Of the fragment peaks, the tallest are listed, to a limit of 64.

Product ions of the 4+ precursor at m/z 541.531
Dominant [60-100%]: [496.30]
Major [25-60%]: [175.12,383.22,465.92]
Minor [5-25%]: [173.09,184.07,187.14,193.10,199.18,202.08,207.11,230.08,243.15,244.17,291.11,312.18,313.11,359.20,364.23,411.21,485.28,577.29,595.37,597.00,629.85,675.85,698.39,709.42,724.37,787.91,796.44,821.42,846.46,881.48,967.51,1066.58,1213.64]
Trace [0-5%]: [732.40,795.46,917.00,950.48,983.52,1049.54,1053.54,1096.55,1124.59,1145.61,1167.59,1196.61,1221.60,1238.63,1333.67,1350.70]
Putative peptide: NDTAAVQLHFVSGNNVLAHR (confidence 0.99)
Mods: none | Molecular formula: C93H147N31O29 | Bonds covered: 14 of 19 | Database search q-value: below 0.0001 | Source protein: Msx2-interacting protein (Spen, Q62504) | Residues: 3497-3516 | Observed mass: 2162.095 Da | Order not fixed by the main ion series: N1-D2, A5-Q7, S12-N14
Annotated peaks: y(1) = 175.12, y(2) = 312.18, y(3) = 383.22, y(4) = 496.30, y(5) = 595.37, y(6) = 709.42, y(9) = 967.51, y(10) = 1066.58, y(11) = 1213.64, y(12) = 1350.70, y(12)^2 = 675.85, y(13)^2 = 732.40, y(16)^2 = 881.48, y(17)^2 = 917.00, b(2) = 230.08, b(11) = 1196.61, y(10)-17 = 1049.54, y(12)-17 = 1333.67, y(14)-17^2 = 787.91, b(3)-18 = 313.11, a(2) = 202.08, internal TA = 173.09

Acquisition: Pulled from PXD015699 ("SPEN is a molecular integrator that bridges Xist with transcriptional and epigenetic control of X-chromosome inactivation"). Sampled organism(s): Mus musculus. Sample details: material: nuclear extract; extract: GFP-trap immunoprecipitate. The proteins were cleaved with trypsin. The spectra come from Q Exactive HF-X, and fragmentation was by HCD.